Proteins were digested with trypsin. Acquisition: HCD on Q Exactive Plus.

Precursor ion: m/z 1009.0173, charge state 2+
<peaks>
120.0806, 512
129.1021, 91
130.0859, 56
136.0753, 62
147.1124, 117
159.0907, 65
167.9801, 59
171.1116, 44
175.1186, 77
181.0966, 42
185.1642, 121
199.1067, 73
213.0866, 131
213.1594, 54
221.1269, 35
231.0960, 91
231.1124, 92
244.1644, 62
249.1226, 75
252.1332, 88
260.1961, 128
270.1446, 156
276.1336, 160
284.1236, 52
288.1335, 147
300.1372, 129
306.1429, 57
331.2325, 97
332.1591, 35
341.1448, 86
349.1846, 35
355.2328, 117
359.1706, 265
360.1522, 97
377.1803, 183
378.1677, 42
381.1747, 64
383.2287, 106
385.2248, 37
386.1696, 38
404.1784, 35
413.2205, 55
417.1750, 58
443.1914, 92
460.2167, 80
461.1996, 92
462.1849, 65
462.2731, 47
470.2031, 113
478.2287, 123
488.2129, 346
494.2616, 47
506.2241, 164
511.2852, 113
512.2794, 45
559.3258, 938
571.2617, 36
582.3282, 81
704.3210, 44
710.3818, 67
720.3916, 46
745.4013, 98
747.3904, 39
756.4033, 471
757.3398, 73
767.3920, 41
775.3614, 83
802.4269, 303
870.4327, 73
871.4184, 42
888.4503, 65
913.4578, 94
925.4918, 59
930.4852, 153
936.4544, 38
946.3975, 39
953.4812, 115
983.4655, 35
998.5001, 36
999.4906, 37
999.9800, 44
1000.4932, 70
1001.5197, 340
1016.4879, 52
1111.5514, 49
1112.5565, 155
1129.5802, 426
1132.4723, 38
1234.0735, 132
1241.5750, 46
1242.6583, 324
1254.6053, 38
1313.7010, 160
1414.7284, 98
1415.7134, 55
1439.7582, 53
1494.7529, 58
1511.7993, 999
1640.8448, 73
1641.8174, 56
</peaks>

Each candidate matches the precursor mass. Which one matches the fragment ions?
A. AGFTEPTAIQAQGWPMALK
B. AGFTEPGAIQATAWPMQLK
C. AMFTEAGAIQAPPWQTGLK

A: AGFTEPTAIQAQGWPMALK.

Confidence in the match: high, 99%
Peak annotations: 120.0806 imm(F) | 129.1021 y1-H2O | 130.0859 y1-NH3 | 147.1124 y1 | 159.0907 imm(W) | 171.1116 internal PT-CO | 181.0966 internal PT-H2O | 199.1067 internal PT | 213.0866 internal TE-H2O | 221.1269 internal FT-CO | 231.0960 internal TE | 231.1124 internal FT-H2O | 249.1226 internal FT | 252.1332 internal PTA-H2O | 260.1961 y2 | 270.1446 internal PTA | 276.1336 b3 | 288.1335 internal GFT-H2O | 300.1372 internal PMA | 306.1429 internal GFT | 331.2325 y3 | 349.1846 a4 | 359.1706 b4-H2O | 360.1522 internal FTE-H2O | 377.1803 b4 | 378.1677 internal FTE | 383.2287 internal PTAI | 413.2205 internal PMAL | 462.2731 y4 | 478.2287 a5 | 488.2129 b5-H2O | 506.2241 b5 | 511.2852 internal PTAIQ | 559.3258 y5 | 704.3210 b7 | 745.4013 y6 | 756.4033 y14^2 | 775.3614 b8 | 802.4269 y7 | 870.4327 b9-H2O | 888.4503 b9 | 913.4578 y8-NH3 | 930.4852 y8 | 998.5001 b10-H2O | 1000.4932 p-NH3^2 | 1001.5197 y9 | 1112.5565 y10-NH3 | 1129.5802 y10 | 1242.6583 y11 | 1254.6053 b13-H2O | 1313.7010 y12 | 1511.7993 y14 | 1640.8448 y15